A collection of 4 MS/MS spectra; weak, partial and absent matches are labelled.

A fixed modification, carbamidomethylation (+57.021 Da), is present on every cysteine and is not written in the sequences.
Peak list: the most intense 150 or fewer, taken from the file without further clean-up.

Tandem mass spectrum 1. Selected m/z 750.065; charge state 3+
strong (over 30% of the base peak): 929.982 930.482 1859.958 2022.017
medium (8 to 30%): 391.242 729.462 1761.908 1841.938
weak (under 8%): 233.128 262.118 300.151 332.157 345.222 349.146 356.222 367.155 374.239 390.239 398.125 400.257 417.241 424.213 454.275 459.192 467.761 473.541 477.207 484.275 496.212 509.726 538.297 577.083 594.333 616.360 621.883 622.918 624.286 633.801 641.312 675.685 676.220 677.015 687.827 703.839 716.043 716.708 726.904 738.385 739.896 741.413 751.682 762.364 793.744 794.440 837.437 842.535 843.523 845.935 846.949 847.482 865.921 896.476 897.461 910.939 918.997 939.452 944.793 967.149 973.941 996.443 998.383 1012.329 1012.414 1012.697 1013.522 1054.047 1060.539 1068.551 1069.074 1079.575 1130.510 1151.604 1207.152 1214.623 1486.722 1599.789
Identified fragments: 356.222 y6-H2O^2+ | 374.239 y3 | 390.239 b3 | 484.275 internal QLLE | 616.360 y5 | 726.904 y13^2+ | 842.535 y7 | 845.935 y15^2+ | 929.982 y17^2+ | 930.482 y17^2+ 13C | 1761.908 y16 | 1841.938 y17-NH3 | 2022.017 y18
Top candidate: LLYPADTPVGNDQLLEILNK with a sodium ion in place of a proton (+21.982 Da) (unlocalised), 0.40

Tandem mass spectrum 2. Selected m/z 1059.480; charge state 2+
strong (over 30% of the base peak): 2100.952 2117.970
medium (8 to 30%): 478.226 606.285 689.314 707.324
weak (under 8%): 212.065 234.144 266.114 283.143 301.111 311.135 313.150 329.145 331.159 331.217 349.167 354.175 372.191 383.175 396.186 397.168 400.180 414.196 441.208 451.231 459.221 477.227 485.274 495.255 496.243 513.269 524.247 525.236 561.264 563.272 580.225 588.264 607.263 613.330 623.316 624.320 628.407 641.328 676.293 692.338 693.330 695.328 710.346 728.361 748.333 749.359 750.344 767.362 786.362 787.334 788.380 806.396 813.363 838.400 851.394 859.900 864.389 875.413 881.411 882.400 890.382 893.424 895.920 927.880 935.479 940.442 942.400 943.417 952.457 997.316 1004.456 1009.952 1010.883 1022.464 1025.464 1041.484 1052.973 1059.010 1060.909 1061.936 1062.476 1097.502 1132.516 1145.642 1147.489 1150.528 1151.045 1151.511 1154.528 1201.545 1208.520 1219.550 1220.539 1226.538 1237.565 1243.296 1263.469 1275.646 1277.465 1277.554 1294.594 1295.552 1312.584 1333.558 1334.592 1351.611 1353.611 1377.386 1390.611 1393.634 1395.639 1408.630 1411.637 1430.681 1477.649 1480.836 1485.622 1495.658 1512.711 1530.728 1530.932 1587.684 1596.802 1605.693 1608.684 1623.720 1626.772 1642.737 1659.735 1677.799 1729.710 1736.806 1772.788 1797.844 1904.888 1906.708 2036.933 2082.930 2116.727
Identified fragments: 234.144 y2 | 311.135 b3-H2O | 329.145 b3 | 331.159 y3-H2O | 349.167 y3 | 372.191 a4 | 400.180 b4 | 459.221 y4-H2O | 477.227 y4 | 485.274 a5 | 495.255 b5-H2O | 496.243 b5-NH3 | 513.269 b5 | 588.264 y5-H2O | 606.285 y5 | 613.330 a6 | 623.316 b6-H2O | 641.328 b6 | 676.293 y12^2+ | 689.314 y6-H2O | 692.338 b7-H2O | 693.330 b7-NH3 | 707.324 y6 | 710.346 b7 | 749.359 b8-H2O | 750.344 b8-NH3 | 767.362 b8 | 788.380 y7-H2O | 806.396 y7 | 851.394 y16-NH3^2+ | 859.900 y16^2+ | 864.389 b9-NH3 | 875.413 y8-H2O | 881.411 b9 | 893.424 y8 | 943.417 y18-H2O^2+ | 952.457 y18^2+ | 1004.456 y9-H2O | 1009.952 y19^2+ | 1022.464 y9 | 1132.516 y10-H2O | 1150.528 y10 | 1208.520 b12-NH3 | 1219.550 y11-H2O | 1237.565 y11 | 1294.594 b13-H2O | 1295.552 b13-NH3 | 1312.584 b13 | 1334.592 y12-NH3 | 1351.611 y12 | 1390.611 y13-H2O | 1393.634 b14-H2O | 1408.630 y13 | 1411.637 b14 | 1477.649 y14 | 1495.658 b15-NH3 | 1512.711 b15 | 1587.684 y15-H2O | 1605.693 y15 | 1623.720 b16-H2O | 1772.788 y17-NH3 | 2117.970 parent
Top candidate: VDNALQS[Dehydrated]GNSQESVTEQDSK, 0.70 or VDNALQSGNS[Dehydrated]QESVTEQDSK, 0.10
These differ only in where the modification sits.

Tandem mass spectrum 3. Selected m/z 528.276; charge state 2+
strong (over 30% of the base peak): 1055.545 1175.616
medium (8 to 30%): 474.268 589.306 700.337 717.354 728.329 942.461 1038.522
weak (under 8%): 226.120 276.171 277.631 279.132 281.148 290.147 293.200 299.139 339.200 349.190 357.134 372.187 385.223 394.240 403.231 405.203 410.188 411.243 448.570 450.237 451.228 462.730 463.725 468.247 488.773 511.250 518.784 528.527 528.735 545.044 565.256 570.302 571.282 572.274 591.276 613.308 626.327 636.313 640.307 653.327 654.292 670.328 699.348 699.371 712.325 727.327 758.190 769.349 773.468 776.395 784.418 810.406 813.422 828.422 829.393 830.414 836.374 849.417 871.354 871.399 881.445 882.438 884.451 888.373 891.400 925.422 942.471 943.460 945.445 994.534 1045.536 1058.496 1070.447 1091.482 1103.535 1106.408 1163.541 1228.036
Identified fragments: 290.147 y2 | 339.200 b3 | 372.187 internal KEN | 385.223 y3-H2O | 403.231 y3 | 450.237 b4-H2O | 462.730 y8-H2O^2+ | 468.247 b4 | 474.268 y4 | 565.256 b5-NH3 | 570.302 y5-H2O | 571.282 y5-NH3 | 653.327 b6 | 699.348 y6-H2O | 717.354 y6 | 828.422 y7-NH3 | 881.445 b8 | 942.461 y8 | 943.460 y8 13C | 1055.545 parent
Top candidate: LD[Dehydrated]KENAIDR, 0.65 or LD[Dehydrated]KENALDR, 0.15
The sequence fits with Ile and with Leu.

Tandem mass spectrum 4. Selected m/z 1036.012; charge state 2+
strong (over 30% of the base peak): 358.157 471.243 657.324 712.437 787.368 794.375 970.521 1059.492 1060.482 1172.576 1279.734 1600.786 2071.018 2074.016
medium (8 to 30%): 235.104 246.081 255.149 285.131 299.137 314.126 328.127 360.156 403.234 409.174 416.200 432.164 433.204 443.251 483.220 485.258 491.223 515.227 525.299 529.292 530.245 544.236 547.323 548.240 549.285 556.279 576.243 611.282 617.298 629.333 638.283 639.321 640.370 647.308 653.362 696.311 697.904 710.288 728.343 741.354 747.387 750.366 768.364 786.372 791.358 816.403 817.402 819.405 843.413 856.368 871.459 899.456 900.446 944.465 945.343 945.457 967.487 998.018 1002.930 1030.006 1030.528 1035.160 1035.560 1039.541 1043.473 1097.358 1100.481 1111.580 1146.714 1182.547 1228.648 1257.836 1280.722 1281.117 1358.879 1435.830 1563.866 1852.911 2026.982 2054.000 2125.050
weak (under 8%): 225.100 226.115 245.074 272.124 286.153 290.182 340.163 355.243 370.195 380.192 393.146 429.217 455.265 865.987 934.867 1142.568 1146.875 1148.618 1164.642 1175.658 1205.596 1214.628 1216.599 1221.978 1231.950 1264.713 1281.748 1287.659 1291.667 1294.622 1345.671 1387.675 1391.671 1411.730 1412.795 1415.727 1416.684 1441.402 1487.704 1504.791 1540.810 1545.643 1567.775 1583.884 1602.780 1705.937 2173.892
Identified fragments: 245.074 b2 | 358.157 b3 | 429.217 internal IWE | 443.251 a4 | 471.243 b4 | 530.245 y9^2+ | 617.298 y5 | 629.333 a5 | 639.321 b5-H2O | 657.324 b5 | 728.343 y6-NH3 | 768.364 b6-H2O | 786.372 b6 | 816.403 y7 | 871.459 a7 | 899.456 b7 | 944.465 y8 | 1059.492 y9 | 1172.576 y10 | 1600.786 y13 | 2071.018 parent
Top candidate: EDLIWELLN[Deamidated]QAQEHFGK, 0.75 or EDLIWELLNQ[Deamidated]AQEHFGK, 0.15
These differ only in where the modification sits.
Organism: Homo sapiens

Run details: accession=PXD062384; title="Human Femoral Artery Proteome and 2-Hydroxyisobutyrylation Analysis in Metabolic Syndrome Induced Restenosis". Sample species: Homo sapiens. enzyme=trypsin. Note that the instrument was timsTOF Pro. Note that fragments of known charge are reported as if singly charged.